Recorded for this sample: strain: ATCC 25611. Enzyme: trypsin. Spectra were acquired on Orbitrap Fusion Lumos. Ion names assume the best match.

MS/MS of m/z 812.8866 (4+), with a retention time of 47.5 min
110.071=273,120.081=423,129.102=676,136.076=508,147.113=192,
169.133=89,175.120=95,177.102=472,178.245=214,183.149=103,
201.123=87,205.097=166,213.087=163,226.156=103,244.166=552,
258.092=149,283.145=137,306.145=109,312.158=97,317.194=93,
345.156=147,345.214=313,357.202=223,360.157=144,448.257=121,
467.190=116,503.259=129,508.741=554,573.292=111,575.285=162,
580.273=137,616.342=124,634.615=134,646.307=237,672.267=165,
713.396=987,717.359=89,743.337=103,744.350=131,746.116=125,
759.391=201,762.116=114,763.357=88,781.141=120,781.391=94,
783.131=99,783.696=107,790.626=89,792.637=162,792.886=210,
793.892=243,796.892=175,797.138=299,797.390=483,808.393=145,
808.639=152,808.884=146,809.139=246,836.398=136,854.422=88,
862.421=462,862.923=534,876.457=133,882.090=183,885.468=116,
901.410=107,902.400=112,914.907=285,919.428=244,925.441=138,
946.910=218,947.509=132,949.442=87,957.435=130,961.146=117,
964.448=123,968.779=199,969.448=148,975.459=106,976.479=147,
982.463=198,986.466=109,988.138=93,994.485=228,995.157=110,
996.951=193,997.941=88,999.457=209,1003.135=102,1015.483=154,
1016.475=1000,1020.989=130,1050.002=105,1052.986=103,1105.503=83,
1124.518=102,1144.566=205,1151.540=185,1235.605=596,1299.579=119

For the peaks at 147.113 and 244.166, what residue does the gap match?
The spacing of 97.053 matches proline (P), whose residue mass is 97.053.

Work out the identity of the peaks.
y1 +K 147.113
y2 +P 244.166
y3 +T 345.214
y6 +GED 646.307
y7 +L 759.391
y8 +C[Carbamidomethyl] 919.428
y9 +P 1016.475
y9 2+ 508.741
y10 +K 1144.566
y14 2+ 793.892
y15 2+ +H 862.421
y15 3+ 575.285
y26 3+ 1015.483
b2 +GF 205.097
b3 +T 306.145
b7 744.350
b10 +M[Oxidation]FI 1151.540
b13 2+ +M[Oxidation]NI 763.357
b16 2+ +HDD 946.910
b18 2+ +VI 1052.986
b25 3+ 968.779
y1-H2O 129.102
y2-H2O 226.156
y8-H2O 901.410
y8-NH3 902.400
y9-NH3 999.457
b4-H2O 345.156
a2 177.102
precursor-CH4SO 4+ 796.892
precursor-H2O 4+ 808.393
precursor-NH3 4+ 808.639
int. HDDV 467.190
int. PC[Carbamidomethyl]LGED 672.267
immonium H 110.071
immonium F 120.081
precursor-CH4SO 4+ iso1 797.138
precursor-CH4SO 4+ iso2 797.390
precursor-NH3 4+ iso1 808.884
precursor-NH3 4+ iso2 809.139
y15 2+ iso1 862.923

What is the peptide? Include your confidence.
  GFTGLMHM[Oxidation]FIM[Oxidation]NIHDDVIKPC[Carbamidomethyl]LGEDTPK (fairly high)
  GFTGLM[Oxidation]HMFIM[Oxidation]NIHDDVIKPC[Carbamidomethyl]LGEDTPK (very low)
Positional isomers that this scan does not fully resolve.

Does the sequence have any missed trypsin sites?
It has none.

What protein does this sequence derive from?
ATP synthase subunit a (atpB, A0A2D3L3Z4), residues 166 to 193.

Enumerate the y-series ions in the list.
y1, y2, y3, y6, y7, y8, y9, y10, y14, y15 and y26.

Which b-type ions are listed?
b2, b3, b7, b10, b13, b16, b18 and b25.